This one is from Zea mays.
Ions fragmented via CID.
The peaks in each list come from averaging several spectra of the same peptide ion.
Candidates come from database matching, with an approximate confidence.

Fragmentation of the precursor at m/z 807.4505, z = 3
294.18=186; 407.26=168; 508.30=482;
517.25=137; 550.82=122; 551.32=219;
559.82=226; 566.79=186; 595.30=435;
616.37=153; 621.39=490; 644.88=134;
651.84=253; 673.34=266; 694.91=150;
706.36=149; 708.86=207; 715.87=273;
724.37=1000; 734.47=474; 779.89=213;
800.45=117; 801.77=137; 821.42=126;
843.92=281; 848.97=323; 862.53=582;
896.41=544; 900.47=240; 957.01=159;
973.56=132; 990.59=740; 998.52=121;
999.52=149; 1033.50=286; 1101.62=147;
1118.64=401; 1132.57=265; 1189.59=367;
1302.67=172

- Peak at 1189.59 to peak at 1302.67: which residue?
  The two peaks differ by 113.08; this matches leucine or isoleucine (L/I), residue mass 113.08.

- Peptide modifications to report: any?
  No, nothing to report.

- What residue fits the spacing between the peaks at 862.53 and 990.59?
  The spacing of 128.06 matches glutamine (Q), whose residue mass is 128.06.

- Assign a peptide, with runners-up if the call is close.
  ILMHTQPPDVGLQQQILTIFK
Reliability: almost certain, 99%
Close rivals: n/a

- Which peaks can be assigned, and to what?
  294.18	y2
407.26	y3
508.30	y4
621.39	y5
734.47	y6
862.53	y7
990.59	y8
1118.64	y9
559.82	y9^2+
616.37	y10^2+
644.88	y11^2+
800.45	y14^2+
848.97	y15^2+
724.37	b6
821.42	b7
1033.50	b9
517.25	b9^2+
1132.57	b10
566.79	b10^2+
1189.59	b11
595.30	b11^2+
1302.67	b12
651.84	b12^2+
715.87	b13^2+
779.89	b14^2+
843.92	b15^2+
900.47	b16^2+
957.01	b17^2+
973.56	y8-NH3
1101.62	y9-NH3
550.82	y9-H2O^2+
551.32	y9-NH3^2+
706.36	b6-H2O
998.52	b18-H2O^2+
801.77	p-NH3^3+

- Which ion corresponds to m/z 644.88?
  m/z 644.88 represents y11^2+, namely the last 11 residues (GLQQQILTIFK), charge 2+.

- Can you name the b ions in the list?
  b6, b7, b9, b10, b11, b12, b13, b14, b15, b16 and b17.

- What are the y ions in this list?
  y2, y3, y4, y5, y6, y7, y8, y9, y10, y11, y14 and y15.

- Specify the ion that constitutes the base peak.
  The annotation at m/z 724.37 is b6, which stands for the first 6 residues (ILMHTQ), charge 1+.